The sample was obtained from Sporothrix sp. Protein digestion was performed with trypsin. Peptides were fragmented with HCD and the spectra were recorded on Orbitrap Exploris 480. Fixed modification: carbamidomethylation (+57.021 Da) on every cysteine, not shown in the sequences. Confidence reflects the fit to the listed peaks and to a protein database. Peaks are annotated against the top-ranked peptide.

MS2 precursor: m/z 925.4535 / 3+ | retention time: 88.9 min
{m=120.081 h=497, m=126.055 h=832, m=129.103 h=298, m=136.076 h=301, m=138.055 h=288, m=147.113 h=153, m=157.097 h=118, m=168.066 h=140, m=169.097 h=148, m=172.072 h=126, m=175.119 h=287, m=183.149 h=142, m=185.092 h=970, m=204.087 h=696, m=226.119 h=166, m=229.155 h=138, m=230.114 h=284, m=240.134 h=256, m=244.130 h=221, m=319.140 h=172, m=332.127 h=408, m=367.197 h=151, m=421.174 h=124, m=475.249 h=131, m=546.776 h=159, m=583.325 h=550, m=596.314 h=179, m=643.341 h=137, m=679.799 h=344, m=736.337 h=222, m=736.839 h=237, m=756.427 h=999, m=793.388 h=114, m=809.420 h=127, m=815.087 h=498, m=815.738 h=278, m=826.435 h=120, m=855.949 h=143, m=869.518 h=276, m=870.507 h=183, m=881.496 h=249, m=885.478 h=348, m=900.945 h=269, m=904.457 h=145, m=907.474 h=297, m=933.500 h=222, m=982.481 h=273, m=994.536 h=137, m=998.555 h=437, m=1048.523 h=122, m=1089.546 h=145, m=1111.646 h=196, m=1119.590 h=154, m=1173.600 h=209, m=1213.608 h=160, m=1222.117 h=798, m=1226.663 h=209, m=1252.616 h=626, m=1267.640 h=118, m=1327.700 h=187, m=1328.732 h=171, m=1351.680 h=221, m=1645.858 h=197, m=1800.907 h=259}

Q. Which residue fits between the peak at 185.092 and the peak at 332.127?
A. The residue matching the gap of 147.035 is methionine (M) with oxidation, residue mass 147.035.

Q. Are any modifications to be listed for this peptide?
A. Yes, the peptide carries acetylation on the N-terminus and oxidation on M3.

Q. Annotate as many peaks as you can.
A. {"175.12": "y1 +R", "367.20": "y6²⁺", "933.50": "y8 +SI", "1048.52": "y9 +D", "1252.62": "y11 +GF", "1351.68": "y12 +V", "900.95": "y16²⁺", "982.48": "y17²⁺ +Y", "1089.55": "y19²⁺ +TI", "1173.60": "y21²⁺ +PA", "1222.12": "y22²⁺ +P", "185.09": "b2 +[Acetyl]-AA", "332.13": "b3 +M[Oxidation]", "1213.61": "y22-NH3²⁺", "793.39": "b8-H2O", "157.10": "a2", "643.34": "internal PPATIY", "120.08": "imm F", "136.08": "imm Y"}

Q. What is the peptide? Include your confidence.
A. [Acetyl]-AAM[Oxidation]PPATIYPQSHVGFDSITSQIER
Posterior probability: 99%

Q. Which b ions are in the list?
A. b2 and b3.